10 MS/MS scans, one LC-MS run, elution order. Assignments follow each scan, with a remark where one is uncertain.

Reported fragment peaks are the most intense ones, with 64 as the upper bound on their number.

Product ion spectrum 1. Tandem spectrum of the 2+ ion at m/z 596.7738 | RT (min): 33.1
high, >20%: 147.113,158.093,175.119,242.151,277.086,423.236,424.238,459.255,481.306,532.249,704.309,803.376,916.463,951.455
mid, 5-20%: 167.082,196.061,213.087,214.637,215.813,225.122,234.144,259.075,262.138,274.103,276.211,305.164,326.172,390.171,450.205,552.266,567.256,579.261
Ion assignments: y1 175.119 | y4 567.256 | y5 704.309 | y6 803.376 | y7 916.463 | y8^2+ 532.249 | b2 277.086 | b3 390.171 | y1-NH3 158.093 | b2-CH4SO 213.087 | b2-H2O 259.075 | b3-CH4SO 326.172
What it could be:
1. EM[+15.9949]IVHNYDR [0.99]
Error: -1.0 ppm
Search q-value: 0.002
Precursor neutral mass: 1191.533 Da

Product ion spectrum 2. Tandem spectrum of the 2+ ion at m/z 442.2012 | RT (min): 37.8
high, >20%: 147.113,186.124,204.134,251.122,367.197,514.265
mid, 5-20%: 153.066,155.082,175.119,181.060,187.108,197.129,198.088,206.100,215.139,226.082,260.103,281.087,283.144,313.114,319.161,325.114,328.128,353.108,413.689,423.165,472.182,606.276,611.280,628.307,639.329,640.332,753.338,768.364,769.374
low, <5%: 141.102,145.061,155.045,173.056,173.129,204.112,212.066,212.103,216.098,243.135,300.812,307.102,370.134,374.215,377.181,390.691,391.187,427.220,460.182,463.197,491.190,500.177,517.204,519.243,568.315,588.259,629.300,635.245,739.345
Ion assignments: y1 147.113 | y2 204.134 | y3 367.197 | y4 514.265 | y5 628.307 | y7^2+ 413.689 | b2 173.056 | b4 370.134 | b5 517.204 | y2-H2O 186.124 | y2-NH3 187.108 | y5-NH3 611.280 | b2-H2O 155.045 | b4-NH3 353.108 | b5-NH3 500.177 | a2 145.061 | internal T[-18.0106]N 198.088 | internal DT[-18.0106]N 313.114 | internal DT[-18.0106]NF 460.182
What it could be:
1. GDT[-18.0106]NFYGK [0.55]
2. GD[-18.0106]TNFYGK [0.35]
Too few site-determining ions to place the modification firmly.
Precursor neutral mass: 882.388 Da

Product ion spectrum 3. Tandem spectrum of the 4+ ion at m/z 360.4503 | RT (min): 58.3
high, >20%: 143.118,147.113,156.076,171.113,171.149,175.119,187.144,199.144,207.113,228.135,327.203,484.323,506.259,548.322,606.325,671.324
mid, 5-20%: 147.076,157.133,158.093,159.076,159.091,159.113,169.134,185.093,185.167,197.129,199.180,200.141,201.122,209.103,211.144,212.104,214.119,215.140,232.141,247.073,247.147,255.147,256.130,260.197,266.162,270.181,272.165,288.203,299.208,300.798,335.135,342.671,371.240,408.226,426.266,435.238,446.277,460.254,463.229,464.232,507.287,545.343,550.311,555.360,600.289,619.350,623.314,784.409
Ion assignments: no ion series assigned
What it could be: unidentified
Precursor neutral mass: 1437.772 Da

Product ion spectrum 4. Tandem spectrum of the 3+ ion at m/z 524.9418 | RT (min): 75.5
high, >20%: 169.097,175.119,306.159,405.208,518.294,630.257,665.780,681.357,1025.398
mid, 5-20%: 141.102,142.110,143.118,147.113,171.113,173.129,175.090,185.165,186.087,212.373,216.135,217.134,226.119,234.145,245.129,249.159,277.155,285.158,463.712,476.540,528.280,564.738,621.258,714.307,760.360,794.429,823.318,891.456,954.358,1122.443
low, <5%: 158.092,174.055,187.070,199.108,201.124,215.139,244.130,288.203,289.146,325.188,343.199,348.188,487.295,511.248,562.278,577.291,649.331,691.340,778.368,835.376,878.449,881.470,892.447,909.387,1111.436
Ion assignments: y1 147.113 | y2 234.145 | y3 348.188 | y4 405.208 | y5 518.294 | y6 681.357 | y7 794.429 | y8 881.470 | b2 244.130 | b3 343.199 | b5 528.280 | b6 691.340 | b7 778.368 | b8 891.456 | b2-H2O 226.119 | b3-H2O 325.188 | b5-NH3 511.248 | b7-H2O 760.360 | a2 216.135 | internal VGQ 285.158
What it could be:
1. DKVGQYSLYIGNSK isolated at M+1 [0.99]
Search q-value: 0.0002
Precursor neutral mass: 1571.804 Da (M+1 peak)

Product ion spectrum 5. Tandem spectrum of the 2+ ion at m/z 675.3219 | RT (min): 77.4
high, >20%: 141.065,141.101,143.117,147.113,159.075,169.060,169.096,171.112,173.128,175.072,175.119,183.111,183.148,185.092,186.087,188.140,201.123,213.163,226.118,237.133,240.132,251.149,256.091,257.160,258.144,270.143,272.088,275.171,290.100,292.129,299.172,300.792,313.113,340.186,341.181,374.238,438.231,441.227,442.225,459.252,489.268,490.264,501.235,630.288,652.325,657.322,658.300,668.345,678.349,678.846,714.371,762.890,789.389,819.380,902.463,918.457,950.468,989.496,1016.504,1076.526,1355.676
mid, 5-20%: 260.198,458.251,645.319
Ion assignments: y1 147.113 | y2 260.198 | y3 374.238 | y4 489.268 | y6 789.389 | y7 902.463 | y8 989.496 | y9 1076.526 | b2 159.075 | b2-H2O 141.065 | b3-H2O 256.091
What it could be:
1. ASDSSINWN[+0.9840]NLK [0.95]
Error: +2.5 ppm
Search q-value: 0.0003
Precursor neutral mass: 1348.629 Da

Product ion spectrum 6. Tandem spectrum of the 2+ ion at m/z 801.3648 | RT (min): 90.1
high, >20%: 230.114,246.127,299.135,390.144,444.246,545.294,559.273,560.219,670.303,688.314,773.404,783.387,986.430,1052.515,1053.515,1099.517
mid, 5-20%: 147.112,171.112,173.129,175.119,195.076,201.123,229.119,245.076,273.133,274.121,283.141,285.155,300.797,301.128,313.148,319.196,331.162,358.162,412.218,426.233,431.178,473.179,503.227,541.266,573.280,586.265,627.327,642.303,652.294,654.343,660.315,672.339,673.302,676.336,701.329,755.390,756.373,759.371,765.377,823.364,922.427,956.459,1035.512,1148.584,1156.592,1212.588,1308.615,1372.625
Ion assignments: y1 147.112 | y3 319.196 | y5 545.294 | y6 676.336 | y7 823.364 | y8 986.430 | y9 1099.517 | y10 1212.588 | y11 1372.625 | b2 230.114 | b3 390.144 | b4 503.227 | y2-NH3 201.123 | y7-CH4SO 759.371 | y8-CH4SO 922.427 | y9-CH4SO 1035.512
What it could be:
1. TQC[+57.0215]ILYM[+15.9949]MPETAK [0.85]
2. another sequence or form [0.15]
Error: -9.3 ppm
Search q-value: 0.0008
Precursor neutral mass: 1600.715 Da

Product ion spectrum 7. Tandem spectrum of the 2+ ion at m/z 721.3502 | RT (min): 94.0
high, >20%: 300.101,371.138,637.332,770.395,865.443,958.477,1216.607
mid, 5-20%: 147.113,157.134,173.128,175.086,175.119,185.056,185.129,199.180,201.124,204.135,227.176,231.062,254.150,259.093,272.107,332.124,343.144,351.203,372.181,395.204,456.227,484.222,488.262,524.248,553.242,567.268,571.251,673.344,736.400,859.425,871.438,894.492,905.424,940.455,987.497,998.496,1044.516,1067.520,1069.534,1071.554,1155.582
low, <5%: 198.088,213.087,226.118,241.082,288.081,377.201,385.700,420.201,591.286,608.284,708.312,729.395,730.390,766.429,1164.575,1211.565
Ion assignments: y1 147.113 | y2 204.135 | y3 351.203 | y4 488.262 | y7 673.344 | y8 770.395 | y8^2+ 385.700 | y9 871.438 | y10 958.477 | y11 1071.554 | b3 300.101 | b4 371.138 | b5 484.222 | b6 571.251 | y10-H2O 940.455 | b6-H2O 553.242 | a3 272.107 | a4 343.144 | a5 456.227 | internal AL-CO 157.134 | internal LS-CO 173.128 | internal AL 185.129 | internal LS 201.124 | internal PGGAH 420.201 | internal PGGAHF 567.268
What it could be:
1. C[+39.9949]GVALSTPGGAHFGK [0.70]
2. another sequence or form [0.30]
Precursor neutral mass: 1440.686 Da

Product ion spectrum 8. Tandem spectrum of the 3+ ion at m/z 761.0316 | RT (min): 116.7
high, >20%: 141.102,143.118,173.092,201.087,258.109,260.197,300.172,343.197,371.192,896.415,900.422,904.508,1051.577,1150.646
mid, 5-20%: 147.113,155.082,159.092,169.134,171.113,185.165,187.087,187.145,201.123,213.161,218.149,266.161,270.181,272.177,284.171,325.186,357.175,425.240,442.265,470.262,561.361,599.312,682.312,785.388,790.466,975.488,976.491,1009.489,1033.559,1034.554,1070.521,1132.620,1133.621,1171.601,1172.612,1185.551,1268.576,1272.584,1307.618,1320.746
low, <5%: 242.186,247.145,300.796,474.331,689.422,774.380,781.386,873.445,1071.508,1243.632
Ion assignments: y1 147.113 | y2 284.171 | y5 599.312 | y6 785.388 | y7 900.422 | y9 1070.521 | y10 1185.551 | y11 1272.584 | b5 682.312 | b6 781.386 | b7 896.415 | b8 1009.489 | b11 1268.576 | y2-H2O 266.161 | imm W 159.092
What it could be:
1. KYFDQVDISN[+0.9840]GLDWSLDHK [0.85]
2. another sequence or form [0.15]
Error: +1.4 ppm
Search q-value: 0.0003
Precursor neutral mass: 2280.073 Da

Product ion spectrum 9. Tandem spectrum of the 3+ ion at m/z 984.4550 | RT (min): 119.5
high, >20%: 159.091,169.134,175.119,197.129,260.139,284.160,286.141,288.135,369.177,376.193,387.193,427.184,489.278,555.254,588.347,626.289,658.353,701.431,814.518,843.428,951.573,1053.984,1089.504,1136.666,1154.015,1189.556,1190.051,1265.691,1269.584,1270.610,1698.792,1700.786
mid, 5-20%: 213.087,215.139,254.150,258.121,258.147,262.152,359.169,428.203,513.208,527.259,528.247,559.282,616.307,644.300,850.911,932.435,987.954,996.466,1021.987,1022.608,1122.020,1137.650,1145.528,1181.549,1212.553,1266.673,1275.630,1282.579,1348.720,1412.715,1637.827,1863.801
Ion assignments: y1 175.119 | y2 262.152 | y3 376.193 | y4 489.278 | y5 588.347 | y6 701.431 | y7 814.518 | y8 951.573 | y9 1022.608 | y10 1136.666 | y11 1265.691 | y12 1412.715 | y14^2+ 850.911 | y15^2+ 932.435 | y16^2+ 996.466 | y17^2+ 1053.984 | y18^2+ 1089.504 | y19^2+ 1154.015 | y20^2+ 1189.556 | y21^2+ 1282.579 | b3 286.141 | b4 387.193 | b6 644.300 | y3-NH3 359.169 | y16-NH3^2+ 987.954 | y17-CH4SO^2+ 1021.987 | y19-CH4SO^2+ 1122.020 | y19-NH3^2+ 1145.528 | b4-H2O 369.177 | b5-H2O 555.254 | b6-H2O 626.289 | a3 258.147 | a6 616.307 | internal LT-H2O 197.129 | internal LT 215.139 | internal WA 258.121 | internal TW-CO 260.139 | internal TW 288.135 | imm W 159.091 | y20^2+ 13C 1190.051
What it could be:
1. DGLTWAEADQYC[+57.0215]QM[+15.9949]ENAHLLVINSR isolated at M+1 [0.99]
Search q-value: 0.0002
Precursor neutral mass: 2950.343 Da (M+1 peak)

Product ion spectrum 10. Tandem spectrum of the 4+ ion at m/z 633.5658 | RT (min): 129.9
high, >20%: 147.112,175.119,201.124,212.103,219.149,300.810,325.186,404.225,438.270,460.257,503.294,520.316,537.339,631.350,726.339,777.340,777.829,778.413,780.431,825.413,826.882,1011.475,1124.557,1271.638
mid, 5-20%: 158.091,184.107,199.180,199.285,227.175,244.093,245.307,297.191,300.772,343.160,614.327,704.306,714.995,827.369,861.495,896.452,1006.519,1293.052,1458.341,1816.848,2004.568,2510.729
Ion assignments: y1 175.119 | y3 460.257 | y12^2+ 777.340 | y13^2+ 826.882 | b2 212.103 | b3 325.186 | b4 438.270 | b5 537.339 | b7 780.431 | y1-NH3 158.091 | b8-H2O 861.495 | b16-H2O^2+ 896.452 | a2 184.107 | a3 297.191 | internal VQD 343.160
What it could be:
1. [+57.0215]-GPLLVQDVVFTDEMAHFDRER [0.40]
2. another sequence or form [0.60]
Precursor neutral mass: 2530.234 Da

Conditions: Material from Rattus norvegicus was analysed. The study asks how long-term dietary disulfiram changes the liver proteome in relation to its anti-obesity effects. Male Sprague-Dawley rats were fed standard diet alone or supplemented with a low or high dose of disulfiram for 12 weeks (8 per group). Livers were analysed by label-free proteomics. Conditions of this sample: strain: Sprague-Dawley; material: liver; treatment: disulfiram; dose: 100 mg/kg body weight; medium: standard diet; time: 12 weeks. The digest was prepared with trypsin. MS/MS on Q Exactive, fragmentation by HCD.